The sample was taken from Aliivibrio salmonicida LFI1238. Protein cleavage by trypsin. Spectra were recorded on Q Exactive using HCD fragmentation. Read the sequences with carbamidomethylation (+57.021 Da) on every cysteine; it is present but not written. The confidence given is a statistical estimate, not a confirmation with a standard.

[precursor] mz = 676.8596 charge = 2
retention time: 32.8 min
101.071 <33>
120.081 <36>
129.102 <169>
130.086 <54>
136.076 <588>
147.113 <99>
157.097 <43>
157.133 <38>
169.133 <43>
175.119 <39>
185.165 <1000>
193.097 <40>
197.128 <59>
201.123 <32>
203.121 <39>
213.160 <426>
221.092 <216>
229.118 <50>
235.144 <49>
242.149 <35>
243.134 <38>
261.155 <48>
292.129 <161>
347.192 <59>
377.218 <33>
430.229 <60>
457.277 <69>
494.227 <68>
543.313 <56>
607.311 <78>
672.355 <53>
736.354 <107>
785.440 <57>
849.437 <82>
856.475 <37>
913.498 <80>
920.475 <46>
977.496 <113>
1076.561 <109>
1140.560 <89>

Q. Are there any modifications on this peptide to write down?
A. Yes, it is modified: oxidation on M9.

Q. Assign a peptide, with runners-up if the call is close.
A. IVYGALELM[+15.9949]AEK (almost certain)

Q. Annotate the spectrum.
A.
129.102	y1-H2O
130.086	y1-NH3
136.076	Imm-Y
147.113	y1
185.165	a2
193.097	int YG-CO
213.160	b2
221.092	int YG
242.149	int GAL
243.134	int LE
292.129	int YGA
347.192	y3
430.229	y4-CH4SO
494.227	y4
543.313	y5-CH4SO
607.311	y5
672.355	y6-CH4SO
736.354	y6
785.440	y7-CH4SO
849.437	y7
856.475	y8-CH4SO
913.498	y9-CH4SO
920.475	y8
977.496	y9
1076.561	y10-CH4SO
1140.560	y10

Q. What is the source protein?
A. Small ribosomal subunit protein uS7 (rpsG, B6EPR6), residues 42 to 53.